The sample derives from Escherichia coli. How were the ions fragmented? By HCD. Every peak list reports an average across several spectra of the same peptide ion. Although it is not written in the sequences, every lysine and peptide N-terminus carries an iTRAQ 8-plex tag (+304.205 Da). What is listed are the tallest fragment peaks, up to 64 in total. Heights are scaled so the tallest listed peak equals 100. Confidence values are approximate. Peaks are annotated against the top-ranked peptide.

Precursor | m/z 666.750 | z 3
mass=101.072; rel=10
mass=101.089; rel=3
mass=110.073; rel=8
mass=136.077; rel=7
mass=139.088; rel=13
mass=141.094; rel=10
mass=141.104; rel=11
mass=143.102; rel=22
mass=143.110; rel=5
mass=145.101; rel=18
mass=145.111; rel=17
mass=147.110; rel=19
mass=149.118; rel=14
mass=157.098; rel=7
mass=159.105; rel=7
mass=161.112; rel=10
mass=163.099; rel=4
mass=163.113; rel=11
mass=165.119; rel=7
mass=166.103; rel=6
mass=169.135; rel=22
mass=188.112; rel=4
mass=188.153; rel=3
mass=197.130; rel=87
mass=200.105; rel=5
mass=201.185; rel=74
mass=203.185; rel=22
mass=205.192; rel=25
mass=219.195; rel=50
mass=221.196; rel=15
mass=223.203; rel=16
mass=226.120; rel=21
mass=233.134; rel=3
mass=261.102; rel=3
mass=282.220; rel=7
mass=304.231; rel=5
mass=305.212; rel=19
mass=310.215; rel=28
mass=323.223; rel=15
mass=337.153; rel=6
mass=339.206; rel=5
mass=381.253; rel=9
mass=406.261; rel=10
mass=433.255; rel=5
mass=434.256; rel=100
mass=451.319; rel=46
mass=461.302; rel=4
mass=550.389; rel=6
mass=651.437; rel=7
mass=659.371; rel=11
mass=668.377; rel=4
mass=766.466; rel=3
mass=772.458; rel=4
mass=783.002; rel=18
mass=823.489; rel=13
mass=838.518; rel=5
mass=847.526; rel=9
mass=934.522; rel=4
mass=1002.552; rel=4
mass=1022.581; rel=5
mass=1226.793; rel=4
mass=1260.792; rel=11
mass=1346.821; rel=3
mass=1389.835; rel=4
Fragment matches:
451.319  y1 +K
1226.793  y5
783.002  y8++ +PQL
434.256  b1 +E
659.371  b3 +PQ
772.458  b4 +L
1002.552  b6 +TE
406.261  a1
339.206  internal PQL
101.072  immonium Q
305.212  cleaved tag
Proposed sequence: EPQLTELKK
Probability correct: 99%
Modified residues: only the fixed ones
Source protein: tRNA-modifying protein YgfZ (ygfZ, P0ADE8)
Residues: 92-100
Organism: Escherichia coli